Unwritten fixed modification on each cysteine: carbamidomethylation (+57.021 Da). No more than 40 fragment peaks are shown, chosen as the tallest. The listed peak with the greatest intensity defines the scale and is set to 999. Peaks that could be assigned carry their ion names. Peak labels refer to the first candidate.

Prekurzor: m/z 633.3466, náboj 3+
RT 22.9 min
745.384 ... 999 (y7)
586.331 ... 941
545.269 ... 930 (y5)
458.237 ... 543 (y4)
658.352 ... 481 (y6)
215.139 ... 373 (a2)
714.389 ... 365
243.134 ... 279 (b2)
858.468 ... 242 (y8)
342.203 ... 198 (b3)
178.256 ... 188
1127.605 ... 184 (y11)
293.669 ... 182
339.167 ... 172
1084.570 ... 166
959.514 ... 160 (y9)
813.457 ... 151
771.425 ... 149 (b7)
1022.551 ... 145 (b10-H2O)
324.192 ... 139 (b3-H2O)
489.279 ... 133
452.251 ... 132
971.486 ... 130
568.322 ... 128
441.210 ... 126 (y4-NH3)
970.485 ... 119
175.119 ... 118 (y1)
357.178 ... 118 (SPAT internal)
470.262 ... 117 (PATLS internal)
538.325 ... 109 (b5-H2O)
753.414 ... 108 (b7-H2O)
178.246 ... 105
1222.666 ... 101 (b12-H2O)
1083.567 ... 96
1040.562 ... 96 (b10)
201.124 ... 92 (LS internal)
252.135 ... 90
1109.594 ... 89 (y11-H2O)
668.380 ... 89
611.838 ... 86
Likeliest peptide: EIVLTQSPATLSLSPGER
Assignment confidence: high
Modifications: none
Matched intensity: 64%
Residues the ladder does not order: E1-I2, L4-S7, P8-A9, P15-E17

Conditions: Derived from Homo sapiens. The digest was prepared with trypsin. Acquired on Orbitrap Fusion Lumos with HCD.